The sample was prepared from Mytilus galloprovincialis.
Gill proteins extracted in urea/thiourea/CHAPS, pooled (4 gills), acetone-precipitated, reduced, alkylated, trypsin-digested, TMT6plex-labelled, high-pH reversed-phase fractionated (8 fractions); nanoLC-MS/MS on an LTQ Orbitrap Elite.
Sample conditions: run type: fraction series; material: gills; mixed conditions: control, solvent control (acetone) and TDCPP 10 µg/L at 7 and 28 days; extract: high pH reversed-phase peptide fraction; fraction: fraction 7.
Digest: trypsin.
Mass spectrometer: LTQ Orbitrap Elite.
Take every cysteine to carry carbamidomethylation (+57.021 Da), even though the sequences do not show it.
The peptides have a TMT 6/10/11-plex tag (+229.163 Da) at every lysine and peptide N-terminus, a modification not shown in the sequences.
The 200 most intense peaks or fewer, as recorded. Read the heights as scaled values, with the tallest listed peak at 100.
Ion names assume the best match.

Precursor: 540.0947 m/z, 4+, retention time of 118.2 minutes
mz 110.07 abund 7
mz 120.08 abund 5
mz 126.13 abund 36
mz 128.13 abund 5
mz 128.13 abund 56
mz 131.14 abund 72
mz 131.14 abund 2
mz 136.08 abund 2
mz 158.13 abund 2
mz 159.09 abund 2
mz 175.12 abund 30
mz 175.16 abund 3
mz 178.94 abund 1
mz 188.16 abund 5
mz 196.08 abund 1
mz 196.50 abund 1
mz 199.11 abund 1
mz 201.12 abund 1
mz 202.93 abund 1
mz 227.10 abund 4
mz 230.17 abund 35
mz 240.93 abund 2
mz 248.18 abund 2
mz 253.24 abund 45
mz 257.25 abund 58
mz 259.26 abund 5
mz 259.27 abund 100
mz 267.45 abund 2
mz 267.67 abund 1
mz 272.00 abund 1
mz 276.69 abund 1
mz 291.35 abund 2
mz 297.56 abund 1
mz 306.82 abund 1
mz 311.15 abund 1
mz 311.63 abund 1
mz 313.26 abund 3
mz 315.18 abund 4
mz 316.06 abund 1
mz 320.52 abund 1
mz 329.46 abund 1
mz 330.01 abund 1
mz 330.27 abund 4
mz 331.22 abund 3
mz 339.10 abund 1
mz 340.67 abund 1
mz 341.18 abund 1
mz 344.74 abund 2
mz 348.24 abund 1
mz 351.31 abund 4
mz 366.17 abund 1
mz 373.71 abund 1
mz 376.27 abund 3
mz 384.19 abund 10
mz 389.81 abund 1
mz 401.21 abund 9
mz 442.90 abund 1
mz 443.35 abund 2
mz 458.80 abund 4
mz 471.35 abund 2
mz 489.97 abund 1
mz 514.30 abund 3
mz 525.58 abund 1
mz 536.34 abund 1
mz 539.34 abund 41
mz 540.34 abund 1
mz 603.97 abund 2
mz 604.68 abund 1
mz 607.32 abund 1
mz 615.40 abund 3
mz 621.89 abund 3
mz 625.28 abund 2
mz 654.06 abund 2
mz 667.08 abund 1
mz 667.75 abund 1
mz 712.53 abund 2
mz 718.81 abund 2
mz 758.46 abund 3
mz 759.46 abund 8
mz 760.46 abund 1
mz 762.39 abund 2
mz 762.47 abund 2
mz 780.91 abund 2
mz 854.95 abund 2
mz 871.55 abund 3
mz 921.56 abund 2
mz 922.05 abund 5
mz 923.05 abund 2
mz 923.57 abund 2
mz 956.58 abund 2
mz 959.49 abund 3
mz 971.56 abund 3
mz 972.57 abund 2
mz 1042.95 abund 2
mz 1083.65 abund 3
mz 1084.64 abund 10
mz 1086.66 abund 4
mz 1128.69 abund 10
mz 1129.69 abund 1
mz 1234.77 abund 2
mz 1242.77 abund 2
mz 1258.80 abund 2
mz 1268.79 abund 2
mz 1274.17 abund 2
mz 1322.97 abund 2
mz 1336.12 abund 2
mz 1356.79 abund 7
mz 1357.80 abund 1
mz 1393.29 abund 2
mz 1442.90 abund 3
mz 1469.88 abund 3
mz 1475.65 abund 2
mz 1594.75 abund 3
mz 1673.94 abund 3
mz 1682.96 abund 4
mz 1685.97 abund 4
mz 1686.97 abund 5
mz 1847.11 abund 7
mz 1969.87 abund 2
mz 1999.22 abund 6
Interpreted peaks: y1+ = 175.12; y3+ = 401.21; y4+ = 514.30; y5+ = 871.55; y7++ = 536.34; y8+ = 1128.69; y10+ = 1356.79; y11+ = 1469.88; b1+ = 331.22; b2++ = 344.74; b4++ = 458.80; y3-NH3+ = 384.19; b8-H2O+ = 1268.79; tag ion = 230.17; tag reporter = 126.13; tag reporter = 128.13; tag reporter = 128.13; tag reporter = 131.14; tag reporter = 131.14; y8+ iso1 = 1129.69; y10+ iso1 = 1357.80
Interpretation: TKIDIGSIKLPER - 0.99
Calculated mass: 2156.3501 Da
Intensity explained: 38%
Bonds covered: 10 of 12
Precursor neutral mass: 2156.350 Da